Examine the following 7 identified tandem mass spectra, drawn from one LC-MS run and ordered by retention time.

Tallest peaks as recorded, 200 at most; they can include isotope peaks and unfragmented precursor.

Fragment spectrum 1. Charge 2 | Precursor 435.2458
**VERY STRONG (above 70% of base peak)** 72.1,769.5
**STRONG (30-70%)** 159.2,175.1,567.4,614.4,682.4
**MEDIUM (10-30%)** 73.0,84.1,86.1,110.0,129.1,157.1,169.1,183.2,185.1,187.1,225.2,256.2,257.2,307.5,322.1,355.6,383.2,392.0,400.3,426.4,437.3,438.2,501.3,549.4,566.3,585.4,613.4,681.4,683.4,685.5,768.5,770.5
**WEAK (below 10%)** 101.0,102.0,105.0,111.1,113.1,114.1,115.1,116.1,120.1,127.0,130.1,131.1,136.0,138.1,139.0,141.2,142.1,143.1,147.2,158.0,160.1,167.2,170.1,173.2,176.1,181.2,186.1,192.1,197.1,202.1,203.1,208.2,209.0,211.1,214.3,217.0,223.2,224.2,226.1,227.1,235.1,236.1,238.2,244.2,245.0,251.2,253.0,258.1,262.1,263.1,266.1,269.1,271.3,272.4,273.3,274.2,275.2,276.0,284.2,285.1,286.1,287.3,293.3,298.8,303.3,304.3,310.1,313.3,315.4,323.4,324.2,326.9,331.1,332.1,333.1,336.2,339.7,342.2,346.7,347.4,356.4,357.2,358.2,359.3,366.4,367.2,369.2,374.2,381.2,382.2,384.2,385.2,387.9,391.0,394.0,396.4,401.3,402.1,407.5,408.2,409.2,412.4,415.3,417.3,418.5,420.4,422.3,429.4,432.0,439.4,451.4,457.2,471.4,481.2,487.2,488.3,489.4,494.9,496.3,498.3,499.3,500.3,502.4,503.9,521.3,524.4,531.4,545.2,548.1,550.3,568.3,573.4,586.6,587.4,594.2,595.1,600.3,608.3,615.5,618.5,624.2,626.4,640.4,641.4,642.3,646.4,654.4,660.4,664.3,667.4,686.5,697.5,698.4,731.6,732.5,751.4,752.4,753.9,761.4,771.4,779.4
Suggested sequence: SPALTPQR
Reliability: 99%
Other possibilities: none found
Monoisotopic mass: 868.4767 Da | Residues whose order the peaks leave open: none
Peak labels: 175.1 (y1+), 303.3 (y2+), 400.3 (y3+), 501.3 (y4+), 614.4 (y5+), 685.5 (y6+), 392.0 (y7++), 185.1 (b2+), 256.2 (b3+), 369.2 (b4+), 567.4 (b6+), 167.2 (b2-H2O+), 238.2 (b3-H2O+), 549.4 (b6-H2O+), 157.1 (a2+ or y1-H2O+), 426.4 (precursor-H2O++), 86.1 (imm(L/I)), 401.3 (y3+ M+1), 502.4 (y4+ M+1), 550.3 (b6-H2O+ M+1), 568.3 (b6+ M+1), 615.5 (y5+ M+1), 686.5 (y6+ M+1)

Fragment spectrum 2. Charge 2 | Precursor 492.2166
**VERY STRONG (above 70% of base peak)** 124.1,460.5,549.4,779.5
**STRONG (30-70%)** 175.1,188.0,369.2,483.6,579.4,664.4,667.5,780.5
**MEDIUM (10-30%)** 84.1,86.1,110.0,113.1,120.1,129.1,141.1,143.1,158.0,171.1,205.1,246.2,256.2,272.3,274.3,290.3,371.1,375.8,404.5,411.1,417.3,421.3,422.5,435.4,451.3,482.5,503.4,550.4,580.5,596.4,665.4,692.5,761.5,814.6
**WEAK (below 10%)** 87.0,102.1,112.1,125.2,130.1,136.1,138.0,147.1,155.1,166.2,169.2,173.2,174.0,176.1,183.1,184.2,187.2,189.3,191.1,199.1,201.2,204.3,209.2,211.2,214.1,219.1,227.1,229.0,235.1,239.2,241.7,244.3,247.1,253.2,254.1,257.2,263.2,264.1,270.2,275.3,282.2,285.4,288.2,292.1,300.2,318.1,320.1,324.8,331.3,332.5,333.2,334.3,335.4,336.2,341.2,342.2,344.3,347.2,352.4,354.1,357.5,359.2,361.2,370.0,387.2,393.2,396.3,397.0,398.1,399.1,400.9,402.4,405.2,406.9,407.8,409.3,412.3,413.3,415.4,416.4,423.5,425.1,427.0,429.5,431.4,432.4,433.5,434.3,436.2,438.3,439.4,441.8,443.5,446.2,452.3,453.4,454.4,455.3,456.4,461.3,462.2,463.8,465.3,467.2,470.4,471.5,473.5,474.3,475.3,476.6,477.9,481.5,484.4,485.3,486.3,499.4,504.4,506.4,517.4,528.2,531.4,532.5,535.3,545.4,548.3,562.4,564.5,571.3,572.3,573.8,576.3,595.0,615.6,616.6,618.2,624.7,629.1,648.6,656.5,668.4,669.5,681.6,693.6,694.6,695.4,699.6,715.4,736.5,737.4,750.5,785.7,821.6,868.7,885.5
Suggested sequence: GM(+15.99)DDGAFVR
Reliability: 99%
Other possibilities: none found
Monoisotopic mass: 982.4178 Da | Residues whose order the peaks leave open: G1-M2, G5-A6
Peak labels: 175.1 (y1+), 274.3 (y2+), 421.3 (y3+), 549.4 (y5+), 664.4 (y6+), 779.5 (y7+), 205.1 (b2+), 320.1 (b3+), 256.2 (y2-H2O+), 483.6 (precursor-H2O++), 120.1 (imm(F)), 550.4 (y5+ M+1), 665.4 (y6+ M+1), 780.5 (y7+ M+1)

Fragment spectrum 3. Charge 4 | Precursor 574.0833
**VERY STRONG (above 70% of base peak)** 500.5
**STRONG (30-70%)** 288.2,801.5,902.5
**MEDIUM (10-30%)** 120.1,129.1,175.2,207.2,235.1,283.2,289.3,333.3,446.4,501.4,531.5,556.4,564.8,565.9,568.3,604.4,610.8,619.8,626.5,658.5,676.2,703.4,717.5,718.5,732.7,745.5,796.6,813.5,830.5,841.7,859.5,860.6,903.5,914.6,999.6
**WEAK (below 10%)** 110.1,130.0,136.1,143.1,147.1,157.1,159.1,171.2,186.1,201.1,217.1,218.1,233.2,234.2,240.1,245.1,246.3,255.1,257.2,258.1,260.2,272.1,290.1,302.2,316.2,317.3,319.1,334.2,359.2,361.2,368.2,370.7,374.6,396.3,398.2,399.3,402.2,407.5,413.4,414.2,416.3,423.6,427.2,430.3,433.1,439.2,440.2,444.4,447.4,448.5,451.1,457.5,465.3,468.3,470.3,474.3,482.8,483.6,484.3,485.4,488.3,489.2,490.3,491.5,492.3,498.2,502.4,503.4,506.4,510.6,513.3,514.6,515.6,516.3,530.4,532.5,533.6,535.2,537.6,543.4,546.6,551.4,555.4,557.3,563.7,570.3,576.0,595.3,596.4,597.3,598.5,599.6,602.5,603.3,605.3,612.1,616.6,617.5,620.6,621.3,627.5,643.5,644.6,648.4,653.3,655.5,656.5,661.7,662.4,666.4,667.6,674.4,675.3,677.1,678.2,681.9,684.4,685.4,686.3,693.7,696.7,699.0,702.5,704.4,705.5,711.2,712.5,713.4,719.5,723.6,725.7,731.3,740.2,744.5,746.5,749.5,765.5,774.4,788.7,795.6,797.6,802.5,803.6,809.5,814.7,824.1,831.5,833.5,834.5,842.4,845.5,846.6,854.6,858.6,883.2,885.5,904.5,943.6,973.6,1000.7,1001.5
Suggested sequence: VREQIKVQQQIIQQQLSAR
Reliability: 99%
Other possibilities: none found
Monoisotopic mass: 2292.3026 Da | Residues whose order the peaks leave open: V1-Q4, K6-Q8, S17-A18
Peak labels: 175.2 (y1+), 333.3 (y3+), 446.4 (y4+), 702.5 (y6+), 830.5 (y7+), 513.3 (b4+), 626.5 (b5+), 491.5 (b8++), 555.4 (b9++), 619.8 (b10++), 676.2 (b11++), 732.7 (b12++), 796.6 (b13++), 531.5 (b13+++), 556.4 (y5-H2O+), 813.5 (y7-NH3+), 447.4 (y4+ M+1), 627.5 (b5+ M+1), 814.7 (y7-NH3+ M+1), 831.5 (y7+ M+1)

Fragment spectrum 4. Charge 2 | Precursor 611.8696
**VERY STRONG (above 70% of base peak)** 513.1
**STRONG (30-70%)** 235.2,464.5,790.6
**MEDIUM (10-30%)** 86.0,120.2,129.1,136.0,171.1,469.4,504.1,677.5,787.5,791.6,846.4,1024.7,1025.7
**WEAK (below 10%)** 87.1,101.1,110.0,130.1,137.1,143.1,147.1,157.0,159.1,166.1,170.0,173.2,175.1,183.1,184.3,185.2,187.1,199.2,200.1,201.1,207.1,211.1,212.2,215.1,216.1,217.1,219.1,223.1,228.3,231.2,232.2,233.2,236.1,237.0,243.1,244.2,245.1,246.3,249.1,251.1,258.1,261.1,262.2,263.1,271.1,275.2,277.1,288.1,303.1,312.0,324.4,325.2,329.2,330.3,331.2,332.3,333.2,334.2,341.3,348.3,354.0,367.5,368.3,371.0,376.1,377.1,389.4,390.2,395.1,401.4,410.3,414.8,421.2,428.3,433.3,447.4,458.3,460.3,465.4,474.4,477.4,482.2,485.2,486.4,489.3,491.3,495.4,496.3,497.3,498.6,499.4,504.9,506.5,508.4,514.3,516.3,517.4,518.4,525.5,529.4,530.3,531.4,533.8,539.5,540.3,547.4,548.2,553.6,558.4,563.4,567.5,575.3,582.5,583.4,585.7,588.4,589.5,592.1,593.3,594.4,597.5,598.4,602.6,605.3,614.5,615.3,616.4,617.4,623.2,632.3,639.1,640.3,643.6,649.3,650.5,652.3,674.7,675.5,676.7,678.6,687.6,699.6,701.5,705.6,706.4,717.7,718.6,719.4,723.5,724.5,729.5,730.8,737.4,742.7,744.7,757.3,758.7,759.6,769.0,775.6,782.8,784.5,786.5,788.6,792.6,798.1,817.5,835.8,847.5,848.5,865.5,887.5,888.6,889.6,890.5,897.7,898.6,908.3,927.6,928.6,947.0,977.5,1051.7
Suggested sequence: VVPHLFEILR
Reliability: 99%
Other possibilities: none found
Monoisotopic mass: 1221.7234 Da | Residues whose order the peaks leave open: F6-E7
Peak labels: 175.1 (y1+), 401.4 (y3+), 677.5 (y5+), 790.6 (y6+), 927.6 (y7+), 464.5 (y7++), 1024.7 (y8+), 513.1 (y8++), 199.2 (b2+), 433.3 (b4+), 171.1 (a2+), 86.0 (imm(L/I)), 120.2 (imm(F)), 678.6 (y5+ M+1), 791.6 (y6+ M+1), 928.6 (y7+ M+1), 1025.7 (y8+ M+1)

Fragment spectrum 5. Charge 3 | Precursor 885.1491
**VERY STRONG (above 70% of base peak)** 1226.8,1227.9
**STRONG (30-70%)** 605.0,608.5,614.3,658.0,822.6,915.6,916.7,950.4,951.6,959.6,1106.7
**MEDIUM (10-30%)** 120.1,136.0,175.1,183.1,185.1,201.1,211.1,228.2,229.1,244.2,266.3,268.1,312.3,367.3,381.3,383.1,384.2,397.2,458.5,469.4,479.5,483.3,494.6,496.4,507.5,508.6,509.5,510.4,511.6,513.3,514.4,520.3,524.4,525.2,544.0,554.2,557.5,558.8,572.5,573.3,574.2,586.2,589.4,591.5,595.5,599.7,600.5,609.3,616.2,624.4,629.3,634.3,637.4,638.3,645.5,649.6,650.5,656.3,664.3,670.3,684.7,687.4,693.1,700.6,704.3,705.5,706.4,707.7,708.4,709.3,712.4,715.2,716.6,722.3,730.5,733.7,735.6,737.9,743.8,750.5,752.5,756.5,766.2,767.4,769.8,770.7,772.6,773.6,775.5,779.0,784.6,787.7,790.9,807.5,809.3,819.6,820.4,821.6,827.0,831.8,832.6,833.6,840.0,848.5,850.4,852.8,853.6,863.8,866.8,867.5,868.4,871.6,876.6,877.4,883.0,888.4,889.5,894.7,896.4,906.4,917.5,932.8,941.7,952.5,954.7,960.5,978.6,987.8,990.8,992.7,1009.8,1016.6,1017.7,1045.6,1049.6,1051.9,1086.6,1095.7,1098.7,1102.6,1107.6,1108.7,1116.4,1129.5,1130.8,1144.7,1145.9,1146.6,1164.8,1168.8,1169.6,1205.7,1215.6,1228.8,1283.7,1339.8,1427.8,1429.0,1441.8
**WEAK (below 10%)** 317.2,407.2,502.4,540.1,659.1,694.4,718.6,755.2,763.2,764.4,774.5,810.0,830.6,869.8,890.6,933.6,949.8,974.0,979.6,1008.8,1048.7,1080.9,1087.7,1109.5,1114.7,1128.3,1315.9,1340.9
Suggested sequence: VEPQGHTSNPPAVLPLTPTQTLSLR
Reliability: 90%
Other possibilities: none found
Monoisotopic mass: 2652.4235 Da | Residues whose order the peaks leave open: V1-E2, Q4-N9, P15-L16, P18-Q20, T21-L24
Peak labels: 175.1 (y1+), 589.4 (y5+), 915.6 (y8+), 1016.6 (y9+), 1226.8 (y11+), 614.3 (y11++), 1339.8 (y12+), 1164.8 (y22++), 229.1 (b2+), 950.4 (b9+), 1144.7 (b11+), 1215.6 (b12+), 608.5 (b12++), 658.0 (b13++), 1427.8 (b14+), 819.6 (b16++), 916.7 (y8+ M+1), 1227.9 (y11+ M+1), 1340.9 (y12+ M+1)

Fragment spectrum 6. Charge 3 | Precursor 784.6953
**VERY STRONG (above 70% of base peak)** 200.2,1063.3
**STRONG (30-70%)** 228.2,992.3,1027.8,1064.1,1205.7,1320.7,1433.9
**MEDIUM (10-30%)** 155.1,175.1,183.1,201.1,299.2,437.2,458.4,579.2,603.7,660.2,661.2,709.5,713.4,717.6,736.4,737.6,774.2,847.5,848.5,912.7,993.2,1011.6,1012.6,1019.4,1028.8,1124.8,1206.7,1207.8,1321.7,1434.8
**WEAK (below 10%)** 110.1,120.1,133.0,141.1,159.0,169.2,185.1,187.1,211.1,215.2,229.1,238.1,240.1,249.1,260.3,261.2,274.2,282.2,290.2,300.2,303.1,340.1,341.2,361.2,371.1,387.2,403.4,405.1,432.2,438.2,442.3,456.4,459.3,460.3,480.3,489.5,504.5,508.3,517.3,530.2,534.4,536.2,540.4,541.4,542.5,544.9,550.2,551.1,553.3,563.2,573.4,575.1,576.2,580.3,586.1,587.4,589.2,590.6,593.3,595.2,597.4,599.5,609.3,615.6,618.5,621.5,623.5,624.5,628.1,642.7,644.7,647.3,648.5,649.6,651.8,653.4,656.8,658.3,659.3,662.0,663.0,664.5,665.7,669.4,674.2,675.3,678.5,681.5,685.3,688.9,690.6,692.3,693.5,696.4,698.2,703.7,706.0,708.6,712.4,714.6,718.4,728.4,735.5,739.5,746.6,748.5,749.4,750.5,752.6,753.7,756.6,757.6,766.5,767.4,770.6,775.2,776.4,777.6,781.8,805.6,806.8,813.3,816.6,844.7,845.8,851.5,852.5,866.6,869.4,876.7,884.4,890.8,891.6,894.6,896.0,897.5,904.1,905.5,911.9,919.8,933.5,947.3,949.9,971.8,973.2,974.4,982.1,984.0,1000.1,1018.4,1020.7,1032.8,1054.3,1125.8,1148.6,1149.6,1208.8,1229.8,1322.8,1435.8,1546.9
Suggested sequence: NIAAC(+57.02)EFIIDGHC(+57.02)DYDALVR
Reliability: 99%
Other possibilities: none found
Monoisotopic mass: 2351.0675 Da | Residues whose order the peaks leave open: N1-I2
Peak labels: 175.1 (y1+), 274.2 (y2+), 387.2 (y3+), 458.4 (y4+), 573.4 (y5+), 736.4 (y6+), 851.5 (y7+), 1011.6 (y8+), 1148.6 (y9+), 1205.7 (y10+), 603.7 (y10++), 1320.7 (y11+), 661.2 (y11++), 1433.9 (y12+), 717.6 (y12++), 1546.9 (y13+), 774.2 (y13++), 847.5 (y14++), 911.9 (y15++), 992.3 (y16++), 1027.8 (y17++), 1063.3 (y18++), 228.2 (b2+), 299.2 (b3+), 530.2 (b5+), 659.3 (b6+), 200.2 (a2+), 110.1 (imm(H)), 120.1 (imm(F)), 459.3 (y4+ M+1), 737.6 (y6+ M+1), 852.5 (y7+ M+1), 1012.6 (y8+ M+1), 1149.6 (y9+ M+1), 1206.7 (y10+ M+1), 1321.7 (y11+ M+1), 1434.8 (y12+ M+1)

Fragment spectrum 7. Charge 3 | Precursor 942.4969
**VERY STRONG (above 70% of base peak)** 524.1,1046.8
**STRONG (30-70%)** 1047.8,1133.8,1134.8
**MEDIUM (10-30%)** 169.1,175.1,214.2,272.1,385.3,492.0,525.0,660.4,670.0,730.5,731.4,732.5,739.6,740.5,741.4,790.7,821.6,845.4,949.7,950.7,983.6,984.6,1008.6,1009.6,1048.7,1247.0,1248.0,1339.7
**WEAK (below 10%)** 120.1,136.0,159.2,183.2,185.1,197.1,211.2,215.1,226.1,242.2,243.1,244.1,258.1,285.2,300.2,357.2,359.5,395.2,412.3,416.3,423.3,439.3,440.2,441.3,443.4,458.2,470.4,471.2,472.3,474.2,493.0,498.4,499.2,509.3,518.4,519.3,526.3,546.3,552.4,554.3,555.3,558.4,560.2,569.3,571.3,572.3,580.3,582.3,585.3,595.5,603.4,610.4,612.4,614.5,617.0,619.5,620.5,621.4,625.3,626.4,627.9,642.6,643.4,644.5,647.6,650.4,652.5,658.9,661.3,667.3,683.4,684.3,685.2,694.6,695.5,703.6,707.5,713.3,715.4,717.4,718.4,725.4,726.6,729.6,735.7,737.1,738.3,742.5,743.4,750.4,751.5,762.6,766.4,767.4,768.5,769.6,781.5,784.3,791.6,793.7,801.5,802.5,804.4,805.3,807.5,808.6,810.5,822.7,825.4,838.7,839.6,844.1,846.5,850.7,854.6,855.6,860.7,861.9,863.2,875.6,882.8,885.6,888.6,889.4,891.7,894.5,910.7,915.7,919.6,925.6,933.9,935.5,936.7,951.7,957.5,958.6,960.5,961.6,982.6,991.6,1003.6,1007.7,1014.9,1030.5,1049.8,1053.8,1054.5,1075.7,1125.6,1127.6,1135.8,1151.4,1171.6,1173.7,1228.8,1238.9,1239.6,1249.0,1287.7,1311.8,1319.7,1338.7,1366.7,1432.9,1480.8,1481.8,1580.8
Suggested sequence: QIPAGGPEAGEDDENVLSPPLPLLAVAR
Reliability: 98%
Other possibilities: none found
Monoisotopic mass: 2824.4607 Da | Residues whose order the peaks leave open: Q1-I2, P3-E8, G10-E14, P20-L21, A25-A27
Peak labels: 175.1 (y1+), 416.3 (y4+), 642.6 (y6+), 739.6 (y7+), 949.7 (y9+), 1046.8 (y10+), 524.1 (y10++), 1133.8 (y11+), 1247.0 (y12+), 730.5 (y14++), 242.2 (b2+), 750.4 (b8+), 821.6 (b9+), 1366.7 (b14+), 1480.8 (b15+), 790.7 (b16++), 732.5 (b8-H2O+), 214.2 (a2+), 740.5 (y7+ M+1), 822.7 (b9+ M+1), 1047.8 (y10+ M+1), 1134.8 (y11+ M+1), 1481.8 (b15+ M+1)

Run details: The sample was prepared from Toxoplasma gondii. Digested with trypsin. Recorded on Orbitrap Eclipse. Fragment m/z values are accurate only to about 0.5.